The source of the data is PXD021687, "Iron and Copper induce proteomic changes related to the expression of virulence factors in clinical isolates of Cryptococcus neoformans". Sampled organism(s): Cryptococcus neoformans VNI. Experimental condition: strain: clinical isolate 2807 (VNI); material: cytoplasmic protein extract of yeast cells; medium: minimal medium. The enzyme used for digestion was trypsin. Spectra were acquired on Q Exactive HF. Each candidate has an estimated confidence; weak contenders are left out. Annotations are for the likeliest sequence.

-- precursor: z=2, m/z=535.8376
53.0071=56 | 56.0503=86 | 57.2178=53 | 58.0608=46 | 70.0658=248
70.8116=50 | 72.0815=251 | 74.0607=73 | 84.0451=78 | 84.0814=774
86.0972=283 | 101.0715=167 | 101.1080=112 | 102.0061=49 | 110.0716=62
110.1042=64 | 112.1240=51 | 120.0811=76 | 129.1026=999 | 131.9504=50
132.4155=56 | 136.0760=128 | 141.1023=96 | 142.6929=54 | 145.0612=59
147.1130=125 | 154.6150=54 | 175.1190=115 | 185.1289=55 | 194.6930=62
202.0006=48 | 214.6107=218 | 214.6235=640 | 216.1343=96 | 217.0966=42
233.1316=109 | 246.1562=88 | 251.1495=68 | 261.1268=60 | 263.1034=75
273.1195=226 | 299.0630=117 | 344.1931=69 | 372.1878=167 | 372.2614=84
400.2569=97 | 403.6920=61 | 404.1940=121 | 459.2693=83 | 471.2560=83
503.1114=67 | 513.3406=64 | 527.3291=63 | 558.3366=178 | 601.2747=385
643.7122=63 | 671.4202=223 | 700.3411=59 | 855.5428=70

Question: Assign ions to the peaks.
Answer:
* 175.1190 = y_1 +R
* 246.1562 = y_2 +A
* 459.2693 = y_4 +NV
* 558.3366 = y_5 +V
* 671.4202 = y_6 +L
* 855.5428 = y_8 +AI
* 216.1343 = b_2 +KS
* 400.2569 = b_4 +AI
* 513.3406 = b_5 +L
* 101.1080 = a_1
* 372.2614 = a_4
* 527.3291 = p-NH3²⁺
* 72.0815 = V immonium
* 84.0814 = K-NH3 immonium
* 86.0972 = L/I immonium

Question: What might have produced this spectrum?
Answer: KSAILVNVAR (99%)